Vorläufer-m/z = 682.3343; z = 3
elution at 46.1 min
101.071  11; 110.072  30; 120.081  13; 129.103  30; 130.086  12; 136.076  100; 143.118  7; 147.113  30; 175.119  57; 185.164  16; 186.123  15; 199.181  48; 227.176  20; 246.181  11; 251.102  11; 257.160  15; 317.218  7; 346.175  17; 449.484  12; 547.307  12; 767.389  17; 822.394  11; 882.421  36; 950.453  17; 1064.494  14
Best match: LLEAHEEQNVDGYTEAVK (99%)
Chemical formula: C88H137N23O33
Monoisotopic mass: 2043.9749 Da
Precursor error: +3.0 ppm
Matched intensity: 71%
Bonds covered: 10 of 17
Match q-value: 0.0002
Source protein: NSF attachment protein alpha (NAPA, F7DE75)
Species: Equus caballus
Neutral mass: 2043.981 Da
Order not shown by the fragments: E3-E7, G12-Y13, T14-E15
Annotation: 101.071 -> Imm-Q | 110.072 -> Imm-H | 129.103 -> y1-H2O | 130.086 -> y1-NH3 | 136.076 -> Imm-Y | 147.113 -> y1 | 199.181 -> a2 | 227.176 -> b2 | 246.181 -> y2 | 317.218 -> y3 | 547.307 -> y5 | 767.389 -> y7 | 822.394 -> b7 | 882.421 -> y8 | 950.453 -> b8 | 1064.494 -> b9

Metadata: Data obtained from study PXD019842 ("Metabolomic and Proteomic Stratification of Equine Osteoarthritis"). Biological source: Equus caballus. Sample details: material: synovial fluid; extract: ProteoMiner depleted. The proteins had been digested by trypsin. Source instrument: Q Exactive.